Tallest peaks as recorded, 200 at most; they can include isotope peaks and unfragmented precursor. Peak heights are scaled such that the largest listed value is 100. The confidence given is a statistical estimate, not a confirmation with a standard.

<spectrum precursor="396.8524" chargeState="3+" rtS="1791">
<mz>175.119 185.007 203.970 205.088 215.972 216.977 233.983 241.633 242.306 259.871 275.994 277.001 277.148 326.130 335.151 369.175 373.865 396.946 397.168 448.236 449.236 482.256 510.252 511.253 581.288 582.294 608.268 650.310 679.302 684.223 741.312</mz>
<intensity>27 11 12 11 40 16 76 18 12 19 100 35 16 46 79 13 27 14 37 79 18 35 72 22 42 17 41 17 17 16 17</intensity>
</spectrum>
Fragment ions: 175.119 [y1], 326.130 [b2], 335.151 [y2], 369.175 [a3], 448.236 [y3], 449.236 [y3 isotope], 482.256 [a4], 510.252 [b4], 511.253 [b4 isotope], 581.288 [b5], 582.294 [b5 isotope], 608.268 [y4], 679.302 [y5]
Possible sequences:
  MH(+57.02)ALAC(+57.02)IC(+57.02)R	40%
  (+57.02)-MHALAC(+57.02)IC(+57.02)R	30%

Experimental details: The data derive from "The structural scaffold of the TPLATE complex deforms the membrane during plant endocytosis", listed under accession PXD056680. Taxonomy: Arabidopsis thaliana. The proteins were cleaved with trypsin.